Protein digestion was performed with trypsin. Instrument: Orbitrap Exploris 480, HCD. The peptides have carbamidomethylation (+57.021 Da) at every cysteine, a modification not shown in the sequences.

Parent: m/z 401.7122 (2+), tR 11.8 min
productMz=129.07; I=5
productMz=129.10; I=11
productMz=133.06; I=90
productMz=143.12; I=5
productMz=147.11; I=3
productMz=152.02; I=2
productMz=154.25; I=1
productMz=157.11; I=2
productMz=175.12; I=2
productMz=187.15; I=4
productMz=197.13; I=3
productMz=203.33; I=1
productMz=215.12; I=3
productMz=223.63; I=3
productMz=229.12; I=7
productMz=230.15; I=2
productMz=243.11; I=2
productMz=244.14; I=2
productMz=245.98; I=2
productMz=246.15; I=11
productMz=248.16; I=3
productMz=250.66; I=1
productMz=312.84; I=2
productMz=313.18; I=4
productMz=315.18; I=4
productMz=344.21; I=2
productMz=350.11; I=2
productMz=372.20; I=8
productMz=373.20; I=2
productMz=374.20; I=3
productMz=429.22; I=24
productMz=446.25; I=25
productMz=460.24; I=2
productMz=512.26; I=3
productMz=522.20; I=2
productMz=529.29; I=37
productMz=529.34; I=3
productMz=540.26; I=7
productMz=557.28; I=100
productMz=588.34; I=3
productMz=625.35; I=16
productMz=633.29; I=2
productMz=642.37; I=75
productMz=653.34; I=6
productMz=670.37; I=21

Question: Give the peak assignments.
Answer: 129.07 -> int. AG, 133.06 -> y1, 215.12 -> b5^2+, 229.12 -> y2-NH3, 243.11 -> int. GGQ, 244.14 -> b2, 246.15 -> y2, 315.18 -> b3, 344.21 -> a4, 372.20 -> b4, 429.22 -> b5, 529.29 -> a6, 540.26 -> b6-NH3, 557.28 -> b6, 642.37 -> a7, 653.34 -> b7-NH3, 670.37 -> b7

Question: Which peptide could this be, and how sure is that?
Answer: RSAGGQLN (0.99)

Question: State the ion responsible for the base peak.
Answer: The identity of the m/z 557.28 peak is b6: the first 6 residues (RSAGGQ), charge 1+.

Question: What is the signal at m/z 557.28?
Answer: m/z 557.28: b6, the first 6 residues (RSAGGQ), charge 1+.

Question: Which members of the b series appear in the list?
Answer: b2, b3, b4, b5, b6 and b7.

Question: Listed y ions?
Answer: y1 and y2.